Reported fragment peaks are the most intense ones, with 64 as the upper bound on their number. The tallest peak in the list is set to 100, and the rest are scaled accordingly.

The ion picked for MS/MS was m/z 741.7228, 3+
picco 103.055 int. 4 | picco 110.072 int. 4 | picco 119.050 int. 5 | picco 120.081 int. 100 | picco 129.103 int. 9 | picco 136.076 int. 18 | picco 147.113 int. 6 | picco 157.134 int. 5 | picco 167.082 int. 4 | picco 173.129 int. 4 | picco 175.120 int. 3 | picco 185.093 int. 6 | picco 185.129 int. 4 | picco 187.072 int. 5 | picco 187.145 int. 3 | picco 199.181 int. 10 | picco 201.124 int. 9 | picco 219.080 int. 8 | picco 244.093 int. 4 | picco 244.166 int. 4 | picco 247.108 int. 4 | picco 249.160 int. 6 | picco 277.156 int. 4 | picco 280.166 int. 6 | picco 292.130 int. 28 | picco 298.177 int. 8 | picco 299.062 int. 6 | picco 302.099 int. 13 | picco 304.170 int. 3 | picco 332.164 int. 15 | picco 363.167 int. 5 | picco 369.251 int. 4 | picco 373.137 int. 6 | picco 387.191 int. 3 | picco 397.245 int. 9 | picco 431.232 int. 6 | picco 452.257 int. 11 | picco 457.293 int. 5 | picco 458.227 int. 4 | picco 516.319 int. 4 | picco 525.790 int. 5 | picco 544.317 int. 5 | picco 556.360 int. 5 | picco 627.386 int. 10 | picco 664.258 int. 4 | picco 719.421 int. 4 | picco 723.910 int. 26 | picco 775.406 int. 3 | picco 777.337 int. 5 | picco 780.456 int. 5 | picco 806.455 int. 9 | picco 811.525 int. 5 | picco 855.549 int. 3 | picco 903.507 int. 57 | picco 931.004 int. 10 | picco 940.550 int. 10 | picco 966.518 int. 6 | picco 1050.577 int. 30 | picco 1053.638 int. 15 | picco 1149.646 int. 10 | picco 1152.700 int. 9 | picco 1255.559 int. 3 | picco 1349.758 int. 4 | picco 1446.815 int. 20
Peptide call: SGFAGEDIPSLVFPSYVGRPK (confidence 99%)
Modified residues: none
Calculated monoisotopic mass: 2222.1372 Da
Mass error: +4.2 ppm
Matched intensity: 74%
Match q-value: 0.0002
Protein match: Actin-related protein (PF3D7_0103800, Q8I2A2)
Position in protein: 26-46
Observed mass: 2222.147 Da
Fragment annotation:
picco 103.055 int. 4 "unassigned" | picco 110.072 int. 4 "unassigned" | picco 119.050 int. 5 "unassigned" | picco 120.081 int. 100 "immonium F" | picco 129.103 int. 9 "y(1)-H2O" | picco 136.076 int. 18 "immonium Y" | picco 147.113 int. 6 "y(1)" | picco 157.134 int. 5 "unassigned" | picco 167.082 int. 4 "internal PS-H2O" | picco 173.129 int. 4 "internal SL-CO" | picco 175.120 int. 3 "unassigned" | picco 185.093 int. 6 "internal PS" | picco 185.129 int. 4 "unassigned" | picco 187.072 int. 5 "internal GE" | picco 187.145 int. 3 "unassigned" | picco 199.181 int. 10 "unassigned" | picco 201.124 int. 9 "internal SL" | picco 219.080 int. 8 "unassigned" | picco 244.093 int. 4 "unassigned" | picco 244.166 int. 4 "y(2)" | picco 247.108 int. 4 "unassigned" | picco 249.160 int. 6 "unassigned" | picco 277.156 int. 4 "unassigned" | picco 280.166 int. 6 "internal IPS-H2O" | picco 292.130 int. 28 "b(3)" | picco 298.177 int. 8 "internal IPS" | picco 299.062 int. 6 "unassigned" | picco 302.099 int. 13 "internal GED" | picco 304.170 int. 3 "unassigned" | picco 332.164 int. 15 "unassigned" | picco 363.167 int. 5 "b(4)" | picco 369.251 int. 4 "unassigned" | picco 373.137 int. 6 "internal AGED" | picco 387.191 int. 3 "unassigned" | picco 397.245 int. 9 "internal PSLV" | picco 431.232 int. 6 "internal VFPS" | picco 452.257 int. 11 "y(8)++" | picco 457.293 int. 5 "y(4)" | picco 458.227 int. 4 "unassigned" | picco 516.319 int. 4 "unassigned" | picco 525.790 int. 5 "y(9)++" | picco 544.317 int. 5 "internal PSLVF" | picco 556.360 int. 5 "y(5)" | picco 627.386 int. 10 "unassigned" | picco 664.258 int. 4 "b(7)" | picco 719.421 int. 4 "y(6)" | picco 723.910 int. 26 "y(13)++" | picco 775.406 int. 3 "unassigned" | picco 777.337 int. 5 "b(8)" | picco 780.456 int. 5 "y(14)++" | picco 806.455 int. 9 "y(7)" | picco 811.525 int. 5 "unassigned" | picco 855.549 int. 3 "unassigned" | picco 903.507 int. 57 "y(8)" | picco 931.004 int. 10 "y(17)++" | picco 940.550 int. 10 "unassigned" | picco 966.518 int. 6 "y(18)++" | picco 1050.577 int. 30 "y(9)" | picco 1053.638 int. 15 "unassigned" | picco 1149.646 int. 10 "y(10)" | picco 1152.700 int. 9 "unassigned" | picco 1255.559 int. 3 "unassigned" | picco 1349.758 int. 4 "y(12)" | picco 1446.815 int. 20 "y(13)"

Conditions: Source organism: Plasmodium falciparum 3D7. Sample details: strain: 3D7; material: gametocytes; extract: acid-extracted histones, in-gel digest. Protein digestion was performed with trypsin. Which instrument? Q Exactive Plus.